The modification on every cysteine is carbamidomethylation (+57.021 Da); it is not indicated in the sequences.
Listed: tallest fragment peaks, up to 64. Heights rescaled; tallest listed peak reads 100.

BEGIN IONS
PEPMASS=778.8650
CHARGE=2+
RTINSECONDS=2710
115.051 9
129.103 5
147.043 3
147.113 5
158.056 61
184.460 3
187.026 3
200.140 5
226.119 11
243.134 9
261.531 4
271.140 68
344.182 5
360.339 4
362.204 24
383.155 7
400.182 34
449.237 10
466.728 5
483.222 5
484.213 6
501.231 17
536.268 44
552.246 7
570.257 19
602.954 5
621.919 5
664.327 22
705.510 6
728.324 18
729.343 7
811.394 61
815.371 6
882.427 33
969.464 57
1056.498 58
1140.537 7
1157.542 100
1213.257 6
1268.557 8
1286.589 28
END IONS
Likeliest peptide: (+43.01)-NLETSSAFQSSSQK
Certainty: almost certain
Monoisotopic mass: 1555.7114 Da
Precursor mass error: +2.6 ppm
Backbone bonds with an ion: 12 of 13
From protein: Zinc finger protein 281 (ZNF281, Q9Y2X9)
Residues: 774-787
Precursor neutral mass: 1555.715 Da
Peak identities: 129.103 y1-H2O, 147.113 y1, 158.056 b1, 243.134 internal-LE, 271.140 b2, 344.182 internal-LET, 362.204 y3, 383.155 b3-NH3, 400.182 b3, 449.237 y4, 483.222 b4-H2O, 501.231 b4, 536.268 y5, 570.257 b5-H2O, 664.327 y6, 728.324 b7-H2O, 811.394 y7, 882.427 y8, 969.464 y9, 1056.498 y10, 1157.542 y11, 1286.589 y12

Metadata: The sample derives from Homo sapiens. Sample details: strain: U2OS; extract: His10-SUMO-2 conjugate purification (denaturing). Protein digestion was performed with trypsin. Tandem mass spectra were obtained by HCD.